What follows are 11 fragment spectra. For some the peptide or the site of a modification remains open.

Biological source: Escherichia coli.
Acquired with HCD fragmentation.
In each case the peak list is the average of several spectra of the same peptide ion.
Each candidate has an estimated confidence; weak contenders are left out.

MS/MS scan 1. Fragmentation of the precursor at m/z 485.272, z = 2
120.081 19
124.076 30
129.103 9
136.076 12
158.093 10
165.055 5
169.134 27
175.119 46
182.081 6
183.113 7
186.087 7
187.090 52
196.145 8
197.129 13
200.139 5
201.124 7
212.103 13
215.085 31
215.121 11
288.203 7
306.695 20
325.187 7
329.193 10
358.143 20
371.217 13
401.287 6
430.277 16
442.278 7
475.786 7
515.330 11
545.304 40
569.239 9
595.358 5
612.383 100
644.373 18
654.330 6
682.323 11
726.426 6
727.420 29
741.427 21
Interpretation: LDPVDALAR (99%)
Molecular formula: C42H72N12O14; Source protein: Macrolide export ATP-binding/permease protein MacB (macB, P75831)
Peak identities:
m/z 175.119: y1
m/z 430.277: y4
m/z 545.304: y5
m/z 644.373: y6
m/z 741.427: y7
m/z 371.217: y7++
m/z 158.093: y1-NH3
m/z 201.124: a2

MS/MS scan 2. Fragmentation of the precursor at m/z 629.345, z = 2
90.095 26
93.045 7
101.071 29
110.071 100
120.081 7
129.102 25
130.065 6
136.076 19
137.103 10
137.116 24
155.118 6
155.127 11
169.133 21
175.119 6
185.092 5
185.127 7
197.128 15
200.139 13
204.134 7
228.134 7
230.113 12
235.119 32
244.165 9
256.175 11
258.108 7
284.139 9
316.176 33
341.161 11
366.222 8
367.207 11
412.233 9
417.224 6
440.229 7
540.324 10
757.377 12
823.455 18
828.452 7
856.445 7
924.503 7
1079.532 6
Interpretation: HPVTPWGVQTK[Label:13C(6)15N(2)] (99%)
Molecular formula: C52[13C]6H88N14[15N]2O15; Source protein: Large ribosomal subunit protein uL2 (rplB, P60422)
Peak identities:
m/z 155.127: y1
m/z 256.175: y2
m/z 540.324: y5
m/z 823.455: y7
m/z 412.233: y7++
m/z 924.503: y8
m/z 235.119: b2
m/z 137.116: y1-H2O
m/z 366.222: y3-H2O
m/z 367.207: y3-NH3
m/z 316.176: b3-H2O
m/z 417.224: b4-H2O
m/z 757.377: b7-H2O
m/z 856.445: b8-H2O
m/z 169.133: int(PV-CO)
m/z 197.128: int(PV)
m/z 200.139: int(VQ-CO)
m/z 228.134: int(VQ)
m/z 230.113: int(QT)
m/z 284.139: int(PW)
m/z 341.161: int(PWG)
m/z 440.229: int(PWGV)
m/z 101.071: immonium Q
m/z 110.071: immonium H

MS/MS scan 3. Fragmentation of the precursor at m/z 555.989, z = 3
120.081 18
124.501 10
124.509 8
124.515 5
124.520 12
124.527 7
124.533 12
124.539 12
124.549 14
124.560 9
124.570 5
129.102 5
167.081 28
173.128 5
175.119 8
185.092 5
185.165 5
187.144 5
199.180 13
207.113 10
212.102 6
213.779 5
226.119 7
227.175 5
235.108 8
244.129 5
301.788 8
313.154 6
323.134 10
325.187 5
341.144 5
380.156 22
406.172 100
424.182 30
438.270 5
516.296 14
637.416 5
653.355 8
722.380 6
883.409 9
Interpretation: LSTIVDADTILVLHR (60%); none of these (40%)
Peak identities:
m/z 175.119: y1
m/z 637.416: y5
m/z 173.128: a2

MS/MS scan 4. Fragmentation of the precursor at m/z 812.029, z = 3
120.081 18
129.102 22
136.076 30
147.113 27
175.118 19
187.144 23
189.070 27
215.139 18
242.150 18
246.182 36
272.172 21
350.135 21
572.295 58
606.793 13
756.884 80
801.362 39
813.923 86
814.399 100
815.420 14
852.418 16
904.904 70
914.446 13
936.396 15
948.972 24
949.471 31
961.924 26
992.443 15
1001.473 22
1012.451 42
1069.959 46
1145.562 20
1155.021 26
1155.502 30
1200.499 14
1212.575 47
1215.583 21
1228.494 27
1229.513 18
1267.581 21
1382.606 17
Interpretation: M[Oxidation]GIDTNPANYEPNSINDNWPR (90%)
Molecular formula: C103H152N30O37S; Source protein: Catalase HPII (katE, P21179)
Peak identities:
m/z 175.118: y1
m/z 272.172: y2
m/z 572.295: y4
m/z 801.362: y6
m/z 914.446: y7
m/z 1001.473: y8
m/z 1212.575: y10
m/z 606.793: y10++
m/z 992.443: y17-H2O++
m/z 136.076: immonium Y

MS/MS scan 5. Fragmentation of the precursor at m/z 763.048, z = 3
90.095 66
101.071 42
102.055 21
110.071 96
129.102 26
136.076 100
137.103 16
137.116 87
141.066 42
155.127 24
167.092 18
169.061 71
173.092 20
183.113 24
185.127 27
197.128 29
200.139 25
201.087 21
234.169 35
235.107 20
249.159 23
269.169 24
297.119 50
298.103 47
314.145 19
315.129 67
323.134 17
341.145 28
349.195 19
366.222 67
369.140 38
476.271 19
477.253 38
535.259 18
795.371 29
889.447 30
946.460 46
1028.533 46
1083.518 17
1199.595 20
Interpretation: ANEAYLQGQLGNPK[Label:13C(6)15N(2)]GEDQPNK[Label:13C(6)15N(2)] (90%)
Molecular formula: C84[13C]12H151N25[15N]4O35; Source protein: Fructose-bisphosphate aldolase class 2 (fbaA, P0AB71)
Peak identities:
m/z 155.127: y1
m/z 269.169: y2
m/z 366.222: y3
m/z 795.371: y7
m/z 1028.533: y9
m/z 1199.595: y11
m/z 315.129: b3
m/z 137.116: y1-H2O
m/z 349.195: y3-NH3
m/z 476.271: y4-H2O
m/z 477.253: y4-NH3
m/z 169.061: b2-NH3
m/z 297.119: b3-H2O
m/z 298.103: b3-NH3
m/z 369.140: b4-NH3
m/z 173.092: int(EA-CO)
m/z 201.087: int(EA)
m/z 234.169: int(PK[Label:13C(6)15N(2)])
m/z 235.107: int(AY)
m/z 314.145: int(QGQ)
m/z 341.145: int(DQP)
m/z 535.259: int(PK[Label:13C(6)15N(2)]GED)
m/z 101.071: immonium Q
m/z 102.055: immonium E
m/z 136.076: immonium Y

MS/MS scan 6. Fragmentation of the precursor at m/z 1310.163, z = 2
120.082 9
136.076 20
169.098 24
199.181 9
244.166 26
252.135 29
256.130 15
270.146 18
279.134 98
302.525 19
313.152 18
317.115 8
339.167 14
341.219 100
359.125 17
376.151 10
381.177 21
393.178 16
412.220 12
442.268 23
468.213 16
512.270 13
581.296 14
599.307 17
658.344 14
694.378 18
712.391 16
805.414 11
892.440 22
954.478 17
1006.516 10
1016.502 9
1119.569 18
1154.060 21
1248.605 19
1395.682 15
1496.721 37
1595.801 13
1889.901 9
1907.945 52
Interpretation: ILSPATEPSQVTFENLSFSETPPK (99%)
Molecular formula: C118H183N27O40; Source protein: Putative pseudouridine transporter (psuT, P33024)
Peak identities:
m/z 244.166: y2
m/z 341.219: y3
m/z 442.268: y4
m/z 658.344: y6
m/z 805.414: y7
m/z 892.440: y8
m/z 1119.569: y10
m/z 1248.605: y11
m/z 1395.682: y12
m/z 1496.721: y13
m/z 1595.801: y14
m/z 1907.945: y17
m/z 954.478: y17++
m/z 712.391: b7
m/z 694.378: b7-H2O
m/z 1006.516: b10-H2O
m/z 199.181: a2
m/z 169.098: int(PA)
m/z 252.135: int(PAT-H2O)
m/z 256.130: int(SPA)
m/z 270.146: int(PAT)
m/z 313.152: int(PSQ)
m/z 412.220: int(PSQV)
m/z 120.082: immonium F

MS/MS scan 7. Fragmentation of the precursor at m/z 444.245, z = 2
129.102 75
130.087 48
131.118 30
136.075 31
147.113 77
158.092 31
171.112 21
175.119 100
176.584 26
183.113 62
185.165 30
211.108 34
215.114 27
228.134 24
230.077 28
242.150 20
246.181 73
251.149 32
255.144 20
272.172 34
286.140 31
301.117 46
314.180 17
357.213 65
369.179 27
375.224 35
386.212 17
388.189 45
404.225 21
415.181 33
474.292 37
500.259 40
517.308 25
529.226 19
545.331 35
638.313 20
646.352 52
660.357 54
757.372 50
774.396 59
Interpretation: LNDAVEVK (99%)
Molecular formula: C38H66N10O14; Source protein: Large ribosomal subunit protein uL6 (rplF, P0AG55)
Peak identities:
m/z 147.113: y1
m/z 246.181: y2
m/z 375.224: y3
m/z 474.292: y4
m/z 545.331: y5
m/z 660.357: y6
m/z 774.396: y7
m/z 228.134: b2
m/z 129.102: y1-H2O
m/z 130.087: y1-NH3
m/z 357.213: y3-H2O
m/z 757.372: y7-NH3
m/z 211.108: b2-NH3
m/z 286.140: int(DAV)
m/z 301.117: int(NDA)
m/z 415.181: int(DAVE)

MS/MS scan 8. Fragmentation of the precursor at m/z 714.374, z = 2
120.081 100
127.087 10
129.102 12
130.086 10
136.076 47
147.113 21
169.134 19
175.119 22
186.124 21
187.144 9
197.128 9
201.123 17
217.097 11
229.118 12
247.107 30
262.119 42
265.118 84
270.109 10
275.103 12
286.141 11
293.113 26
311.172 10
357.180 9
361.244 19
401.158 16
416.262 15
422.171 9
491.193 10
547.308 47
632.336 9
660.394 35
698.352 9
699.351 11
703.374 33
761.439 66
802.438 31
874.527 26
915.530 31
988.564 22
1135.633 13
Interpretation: EYFNLTIGETIK (99%)
Molecular formula: C66H102N14O21; Source protein: High-affinity gluconate transporter (gntT, P39835)
Peak identities:
m/z 147.113: y1
m/z 361.244: y3
m/z 547.308: y5
m/z 660.394: y6
m/z 761.439: y7
m/z 874.527: y8
m/z 988.564: y9
m/z 1135.633: y10
m/z 293.113: b2
m/z 129.102: y1-H2O
m/z 130.086: y1-NH3
m/z 275.103: b2-H2O
m/z 422.171: b3-H2O
m/z 265.118: a2
m/z 262.119: int(FN)
m/z 120.081: immonium F
m/z 136.076: immonium Y

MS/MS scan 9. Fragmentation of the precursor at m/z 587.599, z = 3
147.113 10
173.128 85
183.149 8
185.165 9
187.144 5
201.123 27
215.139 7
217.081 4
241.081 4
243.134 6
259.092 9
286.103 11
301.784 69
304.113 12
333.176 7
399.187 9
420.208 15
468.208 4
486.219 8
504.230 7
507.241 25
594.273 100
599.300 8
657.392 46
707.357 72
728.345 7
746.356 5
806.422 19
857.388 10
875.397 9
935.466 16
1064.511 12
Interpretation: SLS[Phospho]DTLEEVLSSSGEK (55%); SLSDT[Phospho]LEEVLSSSGEK (35%); S[Phospho]LSDTLEEVLSSSGEK (5%)
Positional isomers that this scan does not fully resolve.
Source protein: Uncharacterized protein YqjD (yqjD, P64581)
Peak identities, assuming the first:
m/z 147.113: y1
m/z 333.176: y3
m/z 420.208: y4
m/z 507.241: y5
m/z 594.273: y6
m/z 707.357: y7
m/z 806.422: y8
m/z 935.466: y9
m/z 1064.511: y10
m/z 201.123: b2
m/z 486.219: b5-H3PO4
m/z 599.300: b6-H3PO4
m/z 728.345: b7-H3PO4
m/z 857.388: b8-H3PO4
m/z 173.128: a2
m/z 187.144: int(TL-CO)
m/z 215.139: int(TL)
m/z 217.081: int(DT)
m/z 241.081: int(EE-H2O)
m/z 243.134: int(LE)
m/z 259.092: int(EE)

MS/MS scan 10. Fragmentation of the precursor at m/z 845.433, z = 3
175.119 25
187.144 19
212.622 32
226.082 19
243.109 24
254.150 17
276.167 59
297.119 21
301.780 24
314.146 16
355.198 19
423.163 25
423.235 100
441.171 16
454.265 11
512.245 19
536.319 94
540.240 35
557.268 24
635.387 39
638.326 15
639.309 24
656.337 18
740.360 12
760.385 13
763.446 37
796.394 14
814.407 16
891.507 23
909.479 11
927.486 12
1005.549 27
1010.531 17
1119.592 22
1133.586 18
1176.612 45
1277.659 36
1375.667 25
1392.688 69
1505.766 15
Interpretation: QNASGVVTGLTIDTGN[Deamidated]NQQVLFTR (90%); QNASGVVTGLTIDTGNN[Deamidated]QQVLFTR (5%)
Positional isomers that this scan does not fully resolve.
Molecular formula: C107H176N32O39; Source protein: Cell division protein YtfB (ytfB, P39310)
Peak identities, assuming the first:
m/z 175.119: y1
m/z 276.167: y2
m/z 423.235: y3
m/z 536.319: y4
m/z 635.387: y5
m/z 763.446: y6
m/z 891.507: y7
m/z 1005.549: y8
m/z 243.109: b2
m/z 314.146: b3
m/z 557.268: b6
m/z 656.337: b7
m/z 814.407: b9
m/z 927.486: b10
m/z 1375.667: y12-H2O
m/z 226.082: b2-NH3
m/z 297.119: b3-NH3
m/z 441.171: b5-NH3
m/z 540.240: b6-NH3
m/z 638.326: b7-H2O
m/z 639.309: b7-NH3
m/z 740.360: b8-NH3
m/z 796.394: b9-H2O
m/z 909.479: b10-H2O
m/z 1010.531: b11-H2O

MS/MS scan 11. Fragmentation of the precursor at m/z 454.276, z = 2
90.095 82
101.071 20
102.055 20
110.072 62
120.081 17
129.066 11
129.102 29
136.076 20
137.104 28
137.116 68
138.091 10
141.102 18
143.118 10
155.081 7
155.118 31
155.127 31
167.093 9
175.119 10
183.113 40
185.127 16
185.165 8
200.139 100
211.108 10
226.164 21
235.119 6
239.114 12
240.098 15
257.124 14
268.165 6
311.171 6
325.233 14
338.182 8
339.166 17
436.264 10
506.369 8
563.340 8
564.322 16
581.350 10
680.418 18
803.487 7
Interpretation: NLVQQVAK[Label:13C(6)15N(2)] (99%)
Molecular formula: C33[13C]6H70N10[15N]2O12; Source protein: Malate dehydrogenase (mdh, P61889)
Peak identities:
m/z 155.127: y1
m/z 226.164: y2
m/z 325.233: y3
m/z 581.350: y5
m/z 680.418: y6
m/z 137.116: y1-H2O
m/z 436.264: y4-NH3
m/z 564.322: y5-NH3
m/z 211.108: b2-NH3
m/z 200.139: a2
m/z 101.071: immonium Q